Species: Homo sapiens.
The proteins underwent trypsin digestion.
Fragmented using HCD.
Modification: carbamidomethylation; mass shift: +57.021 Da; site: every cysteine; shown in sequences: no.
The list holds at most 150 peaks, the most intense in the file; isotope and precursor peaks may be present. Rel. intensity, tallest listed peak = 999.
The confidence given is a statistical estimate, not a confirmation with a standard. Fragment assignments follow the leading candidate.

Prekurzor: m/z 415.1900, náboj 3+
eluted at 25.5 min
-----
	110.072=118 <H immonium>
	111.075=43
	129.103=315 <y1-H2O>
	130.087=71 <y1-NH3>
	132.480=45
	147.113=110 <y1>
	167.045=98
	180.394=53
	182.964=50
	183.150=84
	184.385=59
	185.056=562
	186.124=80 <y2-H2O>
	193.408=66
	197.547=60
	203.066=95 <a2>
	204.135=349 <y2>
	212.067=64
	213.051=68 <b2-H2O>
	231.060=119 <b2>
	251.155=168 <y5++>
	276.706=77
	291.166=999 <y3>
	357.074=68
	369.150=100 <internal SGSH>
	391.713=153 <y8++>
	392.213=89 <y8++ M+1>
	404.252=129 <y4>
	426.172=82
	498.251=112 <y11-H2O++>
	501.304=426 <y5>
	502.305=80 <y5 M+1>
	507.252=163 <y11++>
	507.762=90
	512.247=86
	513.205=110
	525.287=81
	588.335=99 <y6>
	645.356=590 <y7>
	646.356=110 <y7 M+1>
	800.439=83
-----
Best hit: DN[+0.9840]SGSHGSPISGK (confident)
Modifications: deamidation on N2
Formula: C49H78N16O22
Calculated monoisotopic mass: 1242.5477 Da
Share of listed intensity explained: 71%
Protein match: Phytanoyl-CoA hydroxylase-interacting protein-like (PHYHIPL, Q96FC7)
Protein's organism: Homo sapiens